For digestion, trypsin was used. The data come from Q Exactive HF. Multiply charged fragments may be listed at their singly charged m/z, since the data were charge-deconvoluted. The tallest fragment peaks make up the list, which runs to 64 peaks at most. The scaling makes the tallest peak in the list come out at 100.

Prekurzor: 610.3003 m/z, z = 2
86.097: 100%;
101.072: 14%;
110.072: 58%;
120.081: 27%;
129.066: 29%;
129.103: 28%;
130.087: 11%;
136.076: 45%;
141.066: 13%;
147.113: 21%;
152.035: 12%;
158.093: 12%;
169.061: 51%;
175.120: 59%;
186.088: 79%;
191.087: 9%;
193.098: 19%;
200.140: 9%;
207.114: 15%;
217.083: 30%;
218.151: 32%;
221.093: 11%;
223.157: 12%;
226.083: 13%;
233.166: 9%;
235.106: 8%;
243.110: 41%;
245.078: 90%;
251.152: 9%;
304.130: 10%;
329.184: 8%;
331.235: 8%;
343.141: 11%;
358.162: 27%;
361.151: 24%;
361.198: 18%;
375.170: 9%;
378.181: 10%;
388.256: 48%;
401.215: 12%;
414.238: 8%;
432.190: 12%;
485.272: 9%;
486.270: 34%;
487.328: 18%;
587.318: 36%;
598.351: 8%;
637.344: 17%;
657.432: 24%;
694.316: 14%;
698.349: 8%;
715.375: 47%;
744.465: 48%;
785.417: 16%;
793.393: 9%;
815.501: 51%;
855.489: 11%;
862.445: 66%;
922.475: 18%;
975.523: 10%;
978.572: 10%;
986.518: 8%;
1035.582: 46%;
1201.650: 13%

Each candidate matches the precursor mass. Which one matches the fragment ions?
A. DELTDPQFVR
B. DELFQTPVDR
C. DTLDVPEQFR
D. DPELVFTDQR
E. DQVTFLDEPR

Option: B; peptide: DELFQTPVDR. Per candidate, the matched b and y ions number 5 for A, 8 for B, 2 for C, 1 for D and 2 for E.

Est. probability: 0.99
Matched peaks: 86.097 = imm L/I, 101.072 = imm Q, 120.081 = imm F, 158.093 = y1-NH3, 175.120 = y1, 217.083 = a2, 245.078 = b2, 358.162 = b3, 486.270 = y4, 587.318 = y5, 698.349 = y6-NH3, 715.375 = y6, 862.445 = y7, 975.523 = y8